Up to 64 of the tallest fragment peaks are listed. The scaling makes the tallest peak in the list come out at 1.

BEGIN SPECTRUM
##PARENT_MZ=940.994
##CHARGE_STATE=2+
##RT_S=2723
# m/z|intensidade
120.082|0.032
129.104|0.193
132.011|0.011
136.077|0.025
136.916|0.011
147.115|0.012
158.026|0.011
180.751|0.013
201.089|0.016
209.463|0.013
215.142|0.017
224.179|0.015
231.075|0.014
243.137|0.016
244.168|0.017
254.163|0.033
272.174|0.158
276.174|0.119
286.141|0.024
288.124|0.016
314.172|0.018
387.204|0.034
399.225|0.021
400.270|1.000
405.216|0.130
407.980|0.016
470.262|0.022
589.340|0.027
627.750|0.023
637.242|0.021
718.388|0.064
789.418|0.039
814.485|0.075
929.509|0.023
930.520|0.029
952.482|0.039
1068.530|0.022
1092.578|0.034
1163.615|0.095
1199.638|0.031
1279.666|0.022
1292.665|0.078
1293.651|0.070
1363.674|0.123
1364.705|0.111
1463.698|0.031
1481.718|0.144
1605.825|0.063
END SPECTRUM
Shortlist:
1) FKEIAEAYDVLSDPRK (0.99)
Modifications: none
Elemental formula: C85H133N21O27
Calculated mass: 1879.9680 Da
Share of listed intensity explained: 79%
Organism: Homo sapiens
Measured neutral mass: 1879.973 Da
Residues the ladder does not order: F1-K2, V10-L11, S12-D13, P14-R15
Fragment assignments:
120.082  F immonium
129.104  y(1)-H2O
136.077  Y immonium
147.115  y(1)
201.089  int AE
215.142  int EI-CO
243.137  int EI
254.163  int PR
276.174  b(2)
314.172  int EIA
387.204  b(3)-H2O
400.270  y(3)
405.216  b(3)
589.340  b(5)
718.388  b(6)
789.418  b(7)
814.485  y(7)
929.509  y(8)
952.482  b(8)
1092.578  y(9)
1163.615  y(10)
1279.666  b(11)
1292.665  y(11)
1363.674  y(12)
1463.698  b(13)-H2O
1481.718  b(13)
1605.825  y(14)

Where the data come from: This one is from Homo sapiens. The proteins had been digested by trypsin. Fragmentation method: HCD.